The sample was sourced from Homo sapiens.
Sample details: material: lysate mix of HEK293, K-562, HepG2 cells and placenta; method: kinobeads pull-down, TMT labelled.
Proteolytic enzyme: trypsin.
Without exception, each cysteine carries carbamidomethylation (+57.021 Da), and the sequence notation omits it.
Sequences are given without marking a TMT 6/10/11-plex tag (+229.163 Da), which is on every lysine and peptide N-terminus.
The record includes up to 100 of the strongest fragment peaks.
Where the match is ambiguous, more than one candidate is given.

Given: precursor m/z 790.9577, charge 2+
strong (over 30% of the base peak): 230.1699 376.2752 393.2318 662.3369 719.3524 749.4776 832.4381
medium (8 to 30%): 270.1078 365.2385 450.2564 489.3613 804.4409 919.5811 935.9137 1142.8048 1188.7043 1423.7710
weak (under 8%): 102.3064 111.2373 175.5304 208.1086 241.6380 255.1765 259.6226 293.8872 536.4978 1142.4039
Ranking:
* YGPDGLPYLK (secure, 99%)
Mods: only the fixed ones
Formula: C70[13C]8H119N13[15N]2O19
Calculated monoisotopic mass: 1579.9016 Da
Precursor error: -0.5 ppm
Explained intensity: 82%
Cleavages seen: 7 of 9
Source protein: Fibroblast growth factor receptor 2 (FGFR2, P21802)
Protein positions: 301-310
Species: Homo sapiens
Measured neutral mass: 1579.901 Da
Peaks accounted for: 230.1699: tag ion, 270.1078: internal GPD, 365.2385: a1, 376.2752: y1, 393.2318: b1, 450.2564: b2, 489.3613: y2, 662.3369: b4, 719.3524: b5, 749.4776: y4, 804.4409: a6, 832.4381: b6, 919.5811: y6